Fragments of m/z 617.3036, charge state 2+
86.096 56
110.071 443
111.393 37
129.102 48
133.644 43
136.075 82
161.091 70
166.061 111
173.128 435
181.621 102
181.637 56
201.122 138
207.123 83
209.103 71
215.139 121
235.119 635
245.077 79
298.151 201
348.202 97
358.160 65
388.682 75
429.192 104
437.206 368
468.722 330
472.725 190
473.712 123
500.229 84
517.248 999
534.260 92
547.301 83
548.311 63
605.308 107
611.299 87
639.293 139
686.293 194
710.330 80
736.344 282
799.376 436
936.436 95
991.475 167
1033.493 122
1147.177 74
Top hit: TVPHLADAMHAA
ID confidence: very high, 99%
Other possibilities: none found
Theoretical neutral mass: 1232.5972 Da | Share of listed intensity explained: 65% | Cleavages seen: 8 of 11 | Measured neutral mass: 1232.593 Da | Termini: one end was not made by the enzyme | Order not shown by the fragments: T1-V2, A6-D7
Ions assigned:
86.096 56 Imm-L/I
110.071 443 Imm-H
111.393 37 n/a
129.102 48 n/a
133.644 43 n/a
136.075 82 n/a
161.091 70 y2
166.061 111 n/a
173.128 435 a2
181.621 102 n/a
181.637 56 n/a
201.122 138 b2
207.123 83 int. PH-CO
209.103 71 int. HA
215.139 121 n/a
235.119 635 int. PH
245.077 79 n/a
298.151 201 y3
348.202 97 int. PHL
358.160 65 n/a
388.682 75 n/a
429.192 104 y4
437.206 368 n/a
468.722 330 y9++
472.725 190 n/a
473.712 123 n/a
500.229 84 y5
517.248 999 y10++
534.260 92 n/a
547.301 83 n/a
548.311 63 n/a
605.308 107 int. PHLADA
611.299 87 n/a
639.293 139 n/a
686.293 194 y7
710.330 80 n/a
736.344 282 n/a
799.376 436 y8
936.436 95 y9
991.475 167 n/a
1033.493 122 y10
1147.177 74 n/a

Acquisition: The sample was sourced from Arabidopsis thaliana. Sample conditions: genotype: DCS2 overexpression (YFP tag); treatment: immunoprecipitation bait DCS2 (YFP tag). Proteins were cut into peptides with trypsin. These are HCD spectra acquired on Orbitrap Fusion.